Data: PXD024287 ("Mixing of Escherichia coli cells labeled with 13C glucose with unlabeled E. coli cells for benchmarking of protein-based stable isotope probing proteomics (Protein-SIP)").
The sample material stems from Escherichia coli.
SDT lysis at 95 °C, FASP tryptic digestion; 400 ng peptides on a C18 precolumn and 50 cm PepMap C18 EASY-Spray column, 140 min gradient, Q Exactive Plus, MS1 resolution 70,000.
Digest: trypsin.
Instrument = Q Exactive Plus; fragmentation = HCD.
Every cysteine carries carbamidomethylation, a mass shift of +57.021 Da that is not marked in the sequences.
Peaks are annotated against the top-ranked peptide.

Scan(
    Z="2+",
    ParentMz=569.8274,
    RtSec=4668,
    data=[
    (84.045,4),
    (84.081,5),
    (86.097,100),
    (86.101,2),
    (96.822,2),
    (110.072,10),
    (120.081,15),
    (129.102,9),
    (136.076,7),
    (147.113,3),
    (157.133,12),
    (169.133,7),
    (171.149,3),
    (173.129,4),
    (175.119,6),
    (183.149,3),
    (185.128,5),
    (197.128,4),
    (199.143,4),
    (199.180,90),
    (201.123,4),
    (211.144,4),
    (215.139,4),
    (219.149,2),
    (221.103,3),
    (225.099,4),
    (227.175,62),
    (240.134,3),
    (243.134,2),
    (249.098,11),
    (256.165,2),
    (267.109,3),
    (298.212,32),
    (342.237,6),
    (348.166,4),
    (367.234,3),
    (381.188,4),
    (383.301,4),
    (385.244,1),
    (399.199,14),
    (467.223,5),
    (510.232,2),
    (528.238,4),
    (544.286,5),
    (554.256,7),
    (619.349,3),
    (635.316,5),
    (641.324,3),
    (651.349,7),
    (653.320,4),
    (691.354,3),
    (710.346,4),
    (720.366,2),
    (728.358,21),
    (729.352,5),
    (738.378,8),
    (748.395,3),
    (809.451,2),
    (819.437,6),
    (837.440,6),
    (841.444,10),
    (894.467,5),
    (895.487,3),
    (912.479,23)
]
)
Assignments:
399.199: y(4)
528.238: y(5)
641.324: y(6)
728.358: y(7)
841.444: y(8)
912.479: y(9)
227.175: b(2)
298.212: b(3)
381.188: y(4)-H2O
510.232: y(5)-H2O
710.346: y(7)-H2O
894.467: y(9)-H2O
199.180: a(2)
157.133: internal-LA-CO
173.129: internal-IS-CO
185.128: internal-LA
201.123: internal-IS
215.139: internal-LE-CO
225.099: internal-HS
243.134: internal-LE
249.098: internal-EH-H2O
267.109: internal-EH
385.244: internal-LAIS
467.223: internal-SLEH
84.045: immonium E-H2O
86.097: immonium L/I
110.072: immonium H
Interpretation: LLAISLEHSVG
Assignment confidence: 99%
Elemental formula: C51H87N13O16
Theoretical neutral mass: 1137.6394 Da
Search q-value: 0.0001
Protein match: Iron-sulfur cluster assembly protein SufB (sufB, P77522)
Location: 485-495
Taxon: Escherichia coli
Stretches of unproven order: H8-G11